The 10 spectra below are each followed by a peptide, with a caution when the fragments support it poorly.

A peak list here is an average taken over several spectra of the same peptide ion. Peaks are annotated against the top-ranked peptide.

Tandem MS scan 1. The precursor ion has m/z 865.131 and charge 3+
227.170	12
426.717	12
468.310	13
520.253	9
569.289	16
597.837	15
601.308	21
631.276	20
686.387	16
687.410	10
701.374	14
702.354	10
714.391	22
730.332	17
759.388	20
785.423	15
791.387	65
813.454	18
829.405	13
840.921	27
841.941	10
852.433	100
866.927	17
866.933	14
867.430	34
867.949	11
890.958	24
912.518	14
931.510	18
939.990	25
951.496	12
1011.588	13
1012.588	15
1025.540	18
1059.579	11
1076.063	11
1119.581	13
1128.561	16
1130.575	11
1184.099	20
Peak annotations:
852.43 y(7)
890.96 y(17)(2+)
714.39 b(7)
601.31 b(6)
1184.10 y(23)(2+)
813.45 b(8)
1025.54 y(20)(2+)
686.39 a(7)
569.29 y(10)(2+)
1012.59 b(10) isotope
912.52 b(9)
1119.58 y(22)(2+)
1011.59 b(10)
426.72 y(7)(2+)
227.17 b(2)
951.50 y(8)
1076.06 y(21)(2+)
Putative peptide: LLESTGIVVVPGSGFGQ(+0.98)VPGTWHVR
Confidence: confident
Alternative assignments: nothing close

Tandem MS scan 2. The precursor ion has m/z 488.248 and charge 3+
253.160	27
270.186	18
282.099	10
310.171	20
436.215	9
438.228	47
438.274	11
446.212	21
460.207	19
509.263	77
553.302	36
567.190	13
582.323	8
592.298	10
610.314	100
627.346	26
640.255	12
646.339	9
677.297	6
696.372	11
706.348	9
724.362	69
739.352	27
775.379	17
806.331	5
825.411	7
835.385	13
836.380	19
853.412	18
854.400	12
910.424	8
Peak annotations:
610.31 b(6)
509.26 y(5)
724.36 b(7)
438.23 y(4)
553.30 b(5)
739.35 y(7)
253.16 b(2)-NH3
310.17 y(2)
836.38 b(8)-NH3
270.19 b(2)
853.41 b(8)
835.39 b(8)-H2O
696.37 a(7)
438.27 b(4)
706.35 b(7)-H2O
910.42 y(9)
582.32 a(6)
825.41 a(8)
Putative peptide: LRPADGNETAGAYK
Confidence: confident
Alternative assignments: nothing close

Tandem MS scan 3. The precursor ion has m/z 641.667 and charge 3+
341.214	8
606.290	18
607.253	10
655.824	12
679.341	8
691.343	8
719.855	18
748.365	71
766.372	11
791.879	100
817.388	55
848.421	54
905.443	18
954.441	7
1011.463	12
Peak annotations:
791.88 y(17)(2+)
748.37 y(16)(2+)
817.39 y(8)
848.42 y(18)(2+)
905.44 y(19)(2+)
719.86 y(15)(2+)
606.29 y(12)(2+)
655.82 y(13)(2+)
1011.46 y(10)
607.25 y(6)
341.21 b(3)
691.34 y(14)(2+)
954.44 y(9)
Putative peptide: LNLSGGAVSLGHPIGC(+57.02)SGAR
Confidence: confident
Alternative assignments: nothing close

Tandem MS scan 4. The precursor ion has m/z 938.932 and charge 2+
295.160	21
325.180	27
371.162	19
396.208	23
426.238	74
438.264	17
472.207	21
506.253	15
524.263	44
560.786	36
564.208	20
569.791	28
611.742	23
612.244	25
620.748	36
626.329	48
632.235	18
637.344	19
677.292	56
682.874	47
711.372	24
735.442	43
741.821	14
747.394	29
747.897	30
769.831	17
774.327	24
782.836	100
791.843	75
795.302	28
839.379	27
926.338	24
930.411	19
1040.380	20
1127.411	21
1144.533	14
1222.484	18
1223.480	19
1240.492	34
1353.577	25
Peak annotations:
524.26 y(4)
1240.49 b(11)
795.30 b(7)
1353.58 b(12)
926.34 b(8)
396.21 y(3)
295.16 y(2)
472.21 b(5)
1127.41 b(10)
1040.38 b(9)
371.16 b(4)
1223.48 b(11)-H2O isotope
637.34 y(5)
930.41 prec-NH3(2+)
1222.48 b(11)-H2O
632.24 b(6)
506.25 y(4)-H2O
Putative peptide: NQGATC(+57.02)YMNSLLQTLY
Confidence: confident
Alternative assignments: nothing close

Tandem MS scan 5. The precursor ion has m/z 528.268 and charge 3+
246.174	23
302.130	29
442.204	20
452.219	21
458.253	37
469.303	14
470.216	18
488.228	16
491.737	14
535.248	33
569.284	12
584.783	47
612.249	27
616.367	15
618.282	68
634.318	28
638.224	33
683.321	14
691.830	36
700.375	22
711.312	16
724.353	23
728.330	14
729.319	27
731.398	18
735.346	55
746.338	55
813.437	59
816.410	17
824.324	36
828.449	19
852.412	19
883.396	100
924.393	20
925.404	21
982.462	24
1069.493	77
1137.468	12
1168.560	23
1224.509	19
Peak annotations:
883.40 y(7)
1069.49 y(9)
618.28 y(5)
746.34 y(6)
735.35 y(13)(2+)
584.78 y(10)(2+)
458.25 y(4)
691.83 y(12)(2+)
535.25 y(9)(2+)
302.13 internal-SDV
634.32 y(11)(2+)
729.32 y(6)-NH3
982.46 y(8)
246.17 y(2)
1168.56 y(10)
700.38 b(7)
452.22 internal-SVHQ
442.20 y(7)(2+)
491.74 y(8)(2+)
728.33 y(6)-H2O
683.32 y(12)-NH3(2+)
Putative peptide: LSDVVSVHQC(+57.02)PDVK
Confidence: confident
Alternative assignments: nothing close

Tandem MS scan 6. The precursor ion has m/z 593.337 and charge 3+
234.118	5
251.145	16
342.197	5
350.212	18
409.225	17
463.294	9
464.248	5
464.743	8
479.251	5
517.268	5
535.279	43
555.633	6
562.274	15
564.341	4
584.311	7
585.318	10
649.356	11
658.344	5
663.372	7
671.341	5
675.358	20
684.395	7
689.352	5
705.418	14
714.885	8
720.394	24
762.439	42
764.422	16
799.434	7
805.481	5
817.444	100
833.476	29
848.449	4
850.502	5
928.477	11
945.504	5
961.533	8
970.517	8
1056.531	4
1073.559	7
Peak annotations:
817.44 y(8)
535.28 y(5)
762.44 b(7)
833.48 b(8)
720.39 y(7)
350.21 b(3)
409.23 y(8)(2+)
764.42 y(15)(2+)
251.15 b(2)
705.42 b(6)
928.48 y(9)-NH3
463.29 b(4)
714.89 y(14)(2+)
464.74 y(9)-NH3(2+)
961.53 b(9)
1073.56 y(11)
799.43 y(8)-H2O
663.37 y(6)
584.31 internal-PGKPGF
555.63 y(16)(3+)
945.50 y(9)
805.48 a(8)
517.27 y(5)-H2O
658.34 y(13)(2+)
342.20 internal-VIE
479.25 internal-HVIE
464.25 y(9)-H2O(2+)
1056.53 y(11)-NH3
Putative peptide: LHVIELGAQPGKPGFSK
Confidence: confident
Alternative assignments: nothing close

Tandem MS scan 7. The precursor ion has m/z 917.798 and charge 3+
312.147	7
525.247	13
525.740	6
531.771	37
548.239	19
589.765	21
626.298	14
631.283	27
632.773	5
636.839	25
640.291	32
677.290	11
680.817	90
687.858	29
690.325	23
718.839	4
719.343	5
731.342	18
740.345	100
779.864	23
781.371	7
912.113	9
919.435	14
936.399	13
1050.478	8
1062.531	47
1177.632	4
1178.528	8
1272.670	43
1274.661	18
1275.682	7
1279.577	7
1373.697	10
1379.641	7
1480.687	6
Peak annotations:
1062.53 y(9)
1272.67 y(11)
531.77 y(9)(2+)
636.84 y(11)(2+)
936.40 b(9)
677.29 b(6)
912.11 prec-NH3(3+)
1178.53 b(11)
1279.58 b(12)
Putative peptide: PGFM(+15.99)VEGTTIETVTPIPYDVVNDLK
Confidence: probable
Alternative assignments: nothing close

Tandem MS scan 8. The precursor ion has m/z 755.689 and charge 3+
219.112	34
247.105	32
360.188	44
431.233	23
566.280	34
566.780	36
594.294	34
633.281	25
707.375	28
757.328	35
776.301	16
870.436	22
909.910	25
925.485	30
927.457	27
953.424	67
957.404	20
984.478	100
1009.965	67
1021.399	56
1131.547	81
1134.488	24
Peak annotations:
984.48 y(8)
1131.55 y(9)
953.42 y(17)(2+)
1009.97 y(18)(2+)
1021.40 b(10)
360.19 b(3)
566.78 y(9)(2+) isotope
219.11 a(2)
594.29 y(4)
566.28 y(9)(2+)
247.11 b(2)
707.38 y(5)
927.46 y(7)
909.91 y(16)(2+)
633.28 b(6)
1134.49 b(11)
431.23 y(3)
870.44 y(6)
957.40 b(10)-CH4SO
Putative peptide: M(+15.99)VISGEGSDEIFGGYLYFHK
Confidence: confident
Alternative assignments: nothing close

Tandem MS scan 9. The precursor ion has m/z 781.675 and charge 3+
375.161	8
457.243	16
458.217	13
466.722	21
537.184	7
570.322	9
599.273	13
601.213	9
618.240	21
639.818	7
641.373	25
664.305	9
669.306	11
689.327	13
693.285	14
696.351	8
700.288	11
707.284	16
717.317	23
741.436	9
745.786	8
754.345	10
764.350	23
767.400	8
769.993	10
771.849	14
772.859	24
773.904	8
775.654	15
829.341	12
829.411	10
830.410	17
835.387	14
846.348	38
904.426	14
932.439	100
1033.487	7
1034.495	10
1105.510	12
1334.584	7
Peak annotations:
932.44 y(9)
846.35 b(8)
764.35 y(7)
717.32 b(7)
466.72 y(9)(2+)
618.24 b(6)
775.65 prec-H2O(3+)
835.39 y(8)
689.33 a(7)
458.22 y(9)-NH3(2+)
829.34 b(8)-NH3
700.29 b(7)-NH3
601.21 b(6)-NH3
375.16 b(3)
1334.58 y(13)
1033.49 y(10)
537.18 internal-EYED
Putative peptide: M(+15.99)LNDGAVEYEDGTPATEAQMGK
Confidence: probable
Alternative assignments: nothing close

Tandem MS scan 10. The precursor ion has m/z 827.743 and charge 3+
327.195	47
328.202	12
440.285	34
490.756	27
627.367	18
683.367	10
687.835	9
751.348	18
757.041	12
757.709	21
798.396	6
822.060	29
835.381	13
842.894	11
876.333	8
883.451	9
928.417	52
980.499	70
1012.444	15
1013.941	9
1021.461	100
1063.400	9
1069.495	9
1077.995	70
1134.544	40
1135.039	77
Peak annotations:
1021.46 y(18)(2+)
1135.04 y(20)(2+) isotope
980.50 y(9)
1078.00 y(19)(2+)
928.42 y(17)(2+)
327.20 b(3)
1134.54 y(20)(2+)
440.29 b(4)
822.06 prec-NH3(3+)
490.76 y(9)(2+)
751.35 b(13)(2+)
1012.44 y(18)-H2O(2+)
328.20 b(3) isotope
683.37 b(6)
1069.50 y(19)-NH3(2+)
883.45 y(8)
798.40 b(7)
Putative peptide: NVIIWGN(+0.98)HSSTQYPDVNHATVK
Confidence: likely
Alternative assignments: NVIIWGNHSSTQ(+0.98)YPDVNHATVK [unlikely]

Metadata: The sample was taken from Zea mays. MS2 fragmentation method: CID.